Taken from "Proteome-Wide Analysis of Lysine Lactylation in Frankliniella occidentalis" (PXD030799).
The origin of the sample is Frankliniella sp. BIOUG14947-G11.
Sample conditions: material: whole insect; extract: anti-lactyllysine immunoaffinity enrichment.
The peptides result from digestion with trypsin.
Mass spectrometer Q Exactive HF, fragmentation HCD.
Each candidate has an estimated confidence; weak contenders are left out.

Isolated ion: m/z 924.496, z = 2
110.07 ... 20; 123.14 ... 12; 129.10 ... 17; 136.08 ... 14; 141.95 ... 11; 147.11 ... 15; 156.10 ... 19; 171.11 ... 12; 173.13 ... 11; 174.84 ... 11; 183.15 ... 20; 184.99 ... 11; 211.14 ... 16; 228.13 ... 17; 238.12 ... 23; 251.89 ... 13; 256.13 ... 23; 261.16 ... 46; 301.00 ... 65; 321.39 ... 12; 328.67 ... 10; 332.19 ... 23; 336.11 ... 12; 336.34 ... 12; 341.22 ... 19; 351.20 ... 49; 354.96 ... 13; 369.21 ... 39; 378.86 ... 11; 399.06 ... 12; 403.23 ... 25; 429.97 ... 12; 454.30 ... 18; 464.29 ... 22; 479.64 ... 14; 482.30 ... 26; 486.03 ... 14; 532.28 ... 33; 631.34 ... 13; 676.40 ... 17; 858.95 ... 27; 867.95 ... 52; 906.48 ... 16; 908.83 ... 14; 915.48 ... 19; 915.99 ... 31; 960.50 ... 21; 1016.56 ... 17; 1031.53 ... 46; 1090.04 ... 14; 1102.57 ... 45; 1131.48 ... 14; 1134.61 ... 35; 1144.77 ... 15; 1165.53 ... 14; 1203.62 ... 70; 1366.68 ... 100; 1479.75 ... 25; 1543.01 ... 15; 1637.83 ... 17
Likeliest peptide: LPGTIYTAAK(lac)EVEAAGGK
Certainty: 90%
Runners-up: nothing close
Molecular formula: C82H134N20O28; Calculated mass: 1846.9676 Da; Explained intensity: 64%; Bond coverage: 14 of 17; Precursor neutral mass: 1846.977 Da
Ion assignments:
* 129.10 = y1-H2O
* 136.08 = immonium Y
* 147.11 = y1
* 183.15 = a2
* 211.14 = b2
* 238.12 = int(PGT-H2O)
* 256.13 = int(PGT)
* 261.16 = y3
* 332.19 = y4
* 341.22 = a4
* 351.20 = b4-H2O
* 369.21 = b4
* 403.23 = y5
* 454.30 = a5
* 464.29 = b5-H2O
* 482.30 = b5
* 532.28 = y6
* 631.34 = y7
* 858.95 = y17-H2O^2
* 867.95 = y17^2
* 915.48 = precursor-H2O^2
* 915.99 = precursor-H2O^2 iso1
* 960.50 = y9
* 1031.53 = y10
* 1102.57 = y11
* 1203.62 = y12
* 1366.68 = y13
* 1479.75 = y14
* 1637.83 = y16